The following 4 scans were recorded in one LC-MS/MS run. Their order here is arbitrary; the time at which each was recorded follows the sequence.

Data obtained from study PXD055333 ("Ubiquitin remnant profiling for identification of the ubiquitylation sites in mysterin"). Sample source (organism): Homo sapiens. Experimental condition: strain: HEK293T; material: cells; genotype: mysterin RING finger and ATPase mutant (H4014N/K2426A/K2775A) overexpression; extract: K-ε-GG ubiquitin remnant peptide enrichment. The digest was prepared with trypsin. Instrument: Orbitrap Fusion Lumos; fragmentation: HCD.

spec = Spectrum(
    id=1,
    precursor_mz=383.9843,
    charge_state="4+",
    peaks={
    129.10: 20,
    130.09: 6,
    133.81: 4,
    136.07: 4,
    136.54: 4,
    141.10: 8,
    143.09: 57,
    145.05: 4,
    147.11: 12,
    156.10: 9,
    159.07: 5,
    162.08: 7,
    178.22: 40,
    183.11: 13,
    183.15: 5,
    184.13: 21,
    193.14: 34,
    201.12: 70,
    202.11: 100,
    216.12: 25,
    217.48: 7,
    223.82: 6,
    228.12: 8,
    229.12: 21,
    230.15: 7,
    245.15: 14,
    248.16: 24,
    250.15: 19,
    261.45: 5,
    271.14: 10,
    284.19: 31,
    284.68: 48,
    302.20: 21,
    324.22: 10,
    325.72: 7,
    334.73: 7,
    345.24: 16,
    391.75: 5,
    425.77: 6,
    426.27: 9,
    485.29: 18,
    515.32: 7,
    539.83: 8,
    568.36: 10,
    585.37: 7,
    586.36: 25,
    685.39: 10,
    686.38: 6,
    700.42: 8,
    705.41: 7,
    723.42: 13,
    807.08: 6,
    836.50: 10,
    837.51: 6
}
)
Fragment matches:
ion	m/z
y1-H2O	129.10
y1-NH3	130.09
y1	147.11
a2	201.12
b2	229.12
y2-H2O	230.15
y2	248.16
y5	515.32
y9 2+	539.83
y6	586.36
b12-NH3 2+	685.39
y7-H2O	705.41
y7	723.42
y8	836.50
Peptide call: LDILK[GG]IHAGPITK 0.99
Elution time: 63.8 minutes

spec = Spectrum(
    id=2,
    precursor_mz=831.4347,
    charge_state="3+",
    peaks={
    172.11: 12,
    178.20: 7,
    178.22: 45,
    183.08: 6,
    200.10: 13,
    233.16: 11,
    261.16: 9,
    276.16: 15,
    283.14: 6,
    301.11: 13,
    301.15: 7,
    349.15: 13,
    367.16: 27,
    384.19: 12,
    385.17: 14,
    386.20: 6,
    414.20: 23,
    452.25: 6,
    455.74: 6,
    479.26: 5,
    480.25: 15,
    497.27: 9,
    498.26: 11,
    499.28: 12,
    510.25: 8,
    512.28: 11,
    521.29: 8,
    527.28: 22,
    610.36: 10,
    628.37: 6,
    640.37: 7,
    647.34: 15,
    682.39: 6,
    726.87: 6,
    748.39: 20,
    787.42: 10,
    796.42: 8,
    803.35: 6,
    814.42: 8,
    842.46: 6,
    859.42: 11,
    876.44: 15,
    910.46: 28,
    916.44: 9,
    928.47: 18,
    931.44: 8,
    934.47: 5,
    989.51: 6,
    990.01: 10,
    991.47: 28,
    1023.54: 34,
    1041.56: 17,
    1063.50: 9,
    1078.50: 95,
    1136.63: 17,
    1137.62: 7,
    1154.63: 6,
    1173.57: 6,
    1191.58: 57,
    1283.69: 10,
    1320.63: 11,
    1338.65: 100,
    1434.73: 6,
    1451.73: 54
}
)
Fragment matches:
ion	m/z
a2	172.11
b2-NH3	183.08
b2	200.10
internal IF-CO	233.16
internal IF	261.16
y2	276.16
b3-H2O	283.14
internal ADN	301.11
b3	301.15
b4-H2O	384.19
b4-NH3	385.17
internal IADN	414.20
b5-H2O	497.27
b6-H2O	610.36
b6	628.37
y4	647.34
y5	748.39
b8-H2O	796.42
b8	814.42
y6-NH3	859.42
y6	876.44
b9-H2O	910.46
b9	928.47
y16 2+	989.51
y16 2+ 13C	990.01
y7	991.47
b10-H2O	1023.54
b10	1041.56
y8	1078.50
b11-H2O	1136.63
b11-NH3	1137.62
y9-H2O	1173.57
y9	1191.58
b12-H2O	1283.69
y10-H2O	1320.63
y10	1338.65
y11	1451.73
Peptide call: QATTIIADNIIFLSDQTK[GG]EKE 0.95; or QATTIIADNIIFLSDQTKEK[GG]E 0.05
Elution time: 83.2 minutes

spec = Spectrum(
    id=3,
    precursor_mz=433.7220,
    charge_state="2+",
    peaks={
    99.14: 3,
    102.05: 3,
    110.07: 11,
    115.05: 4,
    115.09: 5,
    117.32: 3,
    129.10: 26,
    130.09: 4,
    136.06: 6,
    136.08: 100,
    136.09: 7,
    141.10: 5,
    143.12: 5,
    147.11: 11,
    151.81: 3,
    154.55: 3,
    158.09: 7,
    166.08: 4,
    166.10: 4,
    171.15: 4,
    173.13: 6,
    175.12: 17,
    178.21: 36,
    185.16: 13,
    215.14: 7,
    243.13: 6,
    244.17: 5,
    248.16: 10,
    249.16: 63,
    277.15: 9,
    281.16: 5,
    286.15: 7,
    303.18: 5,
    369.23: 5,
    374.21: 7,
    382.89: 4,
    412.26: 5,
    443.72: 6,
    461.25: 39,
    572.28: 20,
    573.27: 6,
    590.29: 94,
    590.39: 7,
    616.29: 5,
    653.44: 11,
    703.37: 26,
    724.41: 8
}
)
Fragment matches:
ion	m/z
imm. E	102.05
imm. Y	136.08
y1-NH3	158.09
y1	175.12
internal LE-CO	215.14
internal LE	243.13
a2	249.16
b2	277.15
y3-NH3	286.15
y3	303.18
y4	374.21
y5	461.25
y6-H2O	572.28
y6	590.29
y7	703.37
Peptide call: YLESAGAR 0.99
Elution time: 37.4 minutes

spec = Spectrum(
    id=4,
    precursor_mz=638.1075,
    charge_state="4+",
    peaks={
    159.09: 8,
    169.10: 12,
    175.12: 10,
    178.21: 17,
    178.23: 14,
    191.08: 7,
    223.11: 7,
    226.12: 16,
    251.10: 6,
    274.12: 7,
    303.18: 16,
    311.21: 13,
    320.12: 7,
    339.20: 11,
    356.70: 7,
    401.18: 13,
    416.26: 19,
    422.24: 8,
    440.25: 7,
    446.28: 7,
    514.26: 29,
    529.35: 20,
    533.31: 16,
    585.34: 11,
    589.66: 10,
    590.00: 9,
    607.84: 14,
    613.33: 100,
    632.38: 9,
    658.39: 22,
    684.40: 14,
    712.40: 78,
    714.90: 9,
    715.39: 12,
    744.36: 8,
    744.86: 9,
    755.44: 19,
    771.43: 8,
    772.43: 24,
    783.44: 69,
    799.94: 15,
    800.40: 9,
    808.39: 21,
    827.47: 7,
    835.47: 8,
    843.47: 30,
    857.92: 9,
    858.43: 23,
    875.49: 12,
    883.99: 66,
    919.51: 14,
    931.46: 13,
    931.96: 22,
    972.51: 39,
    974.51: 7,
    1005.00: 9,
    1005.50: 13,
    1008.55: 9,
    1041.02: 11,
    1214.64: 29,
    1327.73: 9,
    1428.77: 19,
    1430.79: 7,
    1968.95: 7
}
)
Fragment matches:
ion	m/z
internal AP	169.10
y1	175.12
internal PAG	226.12
y2	303.18
internal VAPA	339.20
b6 2+	356.70
b3	401.18
y3	416.26
y7 2+	422.24
internal PAGIT	440.25
b4	514.26
y4	529.35
y15 3+	589.66
y9 2+	607.84
b5	613.33
y5	658.39
a6	684.40
b6	712.40
y11 2+	714.90
y11 2+ 13C	715.39
a7	755.44
y12 2+	771.43
y6	772.43
b7	783.44
y13 2+	799.94
y14 2+	835.47
y7	843.47
y15-NH3 2+	875.49
y15 2+	883.99
y16 2+	919.51
y8	972.51
b10	1008.55
y9	1214.64
y10	1327.73
y11	1428.77
Peptide call: REDLVVAPAGITLK[GG]EANEILQR 0.99
Elution time: 83.3 minutes